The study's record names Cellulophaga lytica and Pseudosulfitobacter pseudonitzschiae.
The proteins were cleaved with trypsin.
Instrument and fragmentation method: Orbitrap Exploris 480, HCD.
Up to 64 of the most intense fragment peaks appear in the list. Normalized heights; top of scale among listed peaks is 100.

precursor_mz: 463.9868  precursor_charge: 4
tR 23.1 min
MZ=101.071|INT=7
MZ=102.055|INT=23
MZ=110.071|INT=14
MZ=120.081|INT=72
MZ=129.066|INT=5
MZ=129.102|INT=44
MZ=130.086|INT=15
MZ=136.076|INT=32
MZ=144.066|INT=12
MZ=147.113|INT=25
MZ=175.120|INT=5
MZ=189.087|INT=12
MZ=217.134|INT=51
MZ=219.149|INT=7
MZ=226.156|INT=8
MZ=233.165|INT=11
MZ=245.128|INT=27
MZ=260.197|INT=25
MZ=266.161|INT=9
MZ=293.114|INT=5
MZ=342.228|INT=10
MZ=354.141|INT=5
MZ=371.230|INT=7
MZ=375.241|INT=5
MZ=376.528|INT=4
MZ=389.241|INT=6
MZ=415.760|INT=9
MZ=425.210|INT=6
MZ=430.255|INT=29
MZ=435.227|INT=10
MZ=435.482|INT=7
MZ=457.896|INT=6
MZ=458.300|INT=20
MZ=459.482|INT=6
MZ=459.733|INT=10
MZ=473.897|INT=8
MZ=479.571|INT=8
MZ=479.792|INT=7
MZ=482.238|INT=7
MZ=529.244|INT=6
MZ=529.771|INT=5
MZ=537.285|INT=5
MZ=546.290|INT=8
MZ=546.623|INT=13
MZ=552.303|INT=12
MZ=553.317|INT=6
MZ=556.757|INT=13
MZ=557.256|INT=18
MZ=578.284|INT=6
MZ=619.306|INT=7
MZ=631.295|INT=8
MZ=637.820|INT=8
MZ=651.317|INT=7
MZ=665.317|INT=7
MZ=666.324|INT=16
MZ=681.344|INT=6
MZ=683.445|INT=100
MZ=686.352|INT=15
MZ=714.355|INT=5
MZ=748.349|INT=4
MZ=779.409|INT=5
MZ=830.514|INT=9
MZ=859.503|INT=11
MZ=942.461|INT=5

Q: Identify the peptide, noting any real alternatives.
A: DTHKPGFKFNEYELK (99%)

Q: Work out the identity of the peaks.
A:
102.055  imm E
110.071  imm H
120.081  imm F
129.102  y(1)-H2O
130.086  y(1)-NH3
136.076  imm Y
147.113  y(1)
189.087  a(2)
260.197  y(2)
354.141  b(3)
371.230  y(3)-H2O
389.241  y(3)
435.227  y(14)++++
435.482  y(14)++++ 13C
457.896  y(11)+++
459.482  precursor-H2O++++
459.733  precursor-NH3++++
482.238  b(4)
529.771  b(9)++
537.285  int FKFN
546.290  y(13)+++
546.623  y(13)+++ 13C
552.303  y(4)
578.284  b(10)-NH3++
637.820  y(10)++
651.317  b(11)++
681.344  y(5)
686.352  y(11)++
942.461  y(7)